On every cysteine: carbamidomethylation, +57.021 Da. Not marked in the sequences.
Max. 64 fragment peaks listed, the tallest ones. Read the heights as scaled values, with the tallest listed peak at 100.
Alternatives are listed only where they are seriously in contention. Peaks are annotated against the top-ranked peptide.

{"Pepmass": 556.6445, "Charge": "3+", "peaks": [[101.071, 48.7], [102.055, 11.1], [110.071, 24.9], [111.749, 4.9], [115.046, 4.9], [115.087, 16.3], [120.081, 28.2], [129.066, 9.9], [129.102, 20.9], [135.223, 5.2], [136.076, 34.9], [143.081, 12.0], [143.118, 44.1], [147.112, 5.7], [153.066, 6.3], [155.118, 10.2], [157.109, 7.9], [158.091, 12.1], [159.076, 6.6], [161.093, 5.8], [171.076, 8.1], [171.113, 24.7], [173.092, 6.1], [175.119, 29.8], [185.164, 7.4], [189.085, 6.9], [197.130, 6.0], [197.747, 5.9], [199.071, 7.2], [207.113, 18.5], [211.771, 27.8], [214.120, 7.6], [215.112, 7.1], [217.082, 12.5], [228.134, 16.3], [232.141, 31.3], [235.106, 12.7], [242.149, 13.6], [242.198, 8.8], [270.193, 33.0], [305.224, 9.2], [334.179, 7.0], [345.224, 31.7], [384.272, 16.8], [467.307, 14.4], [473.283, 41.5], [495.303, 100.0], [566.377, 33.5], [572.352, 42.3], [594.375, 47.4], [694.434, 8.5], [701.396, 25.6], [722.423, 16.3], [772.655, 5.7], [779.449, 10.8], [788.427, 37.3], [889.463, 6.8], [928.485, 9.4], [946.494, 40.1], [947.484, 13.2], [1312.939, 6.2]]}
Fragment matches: {"b4": 495.30, "Imm-Q": 101.07, "b5": 594.38, "internal-IG-CO": 143.12, "y5": 572.35, "y4": 473.28, "y9": 946.49, "y7": 788.43, "a5": 566.38, "b2": 270.19, "y3": 345.22, "y2": 232.14, "y1": 175.12, "y6": 701.40, "internal-IG": 171.11, "internal-QV": 228.13, "b6": 722.42, "a4": 467.31, "internal-QI": 242.15, "internal-SE": 217.08, "y1-NH3": 158.09, "Imm-E": 102.06, "b7": 779.45, "y9-H2O": 928.49, "a2": 242.20, "a6": 694.43, "internal-TS-H2O": 171.08, "y1-H2O": 157.11, "internal-SE-H2O": 199.07, "y2-NH3": 215.11, "internal-TS": 189.09, "internal-GT": 159.08, "internal-TS-CO": 161.09}
ID: RLPQVQGTSEVQIGR
Est. probability: 99%
PTMs: none
Chemical formula: C70H122N24O23
Monoisotopic mass: 1666.9115 Da
Precursor mass error: +0.1 ppm
Share of listed intensity explained: 70%
Organism: Cupriavidus necator
Precursor neutral mass: 1666.912 Da
Order not fixed by the main ion series: R1-L2, P3-Q4

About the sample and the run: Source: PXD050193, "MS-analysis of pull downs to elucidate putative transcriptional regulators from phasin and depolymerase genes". organism=Cupriavidus necator H16. The peptides come from proteins digested with trypsin. Spectra were acquired on Q Exactive HF. The software merged each recognised isotope cluster into one peak at charge 1.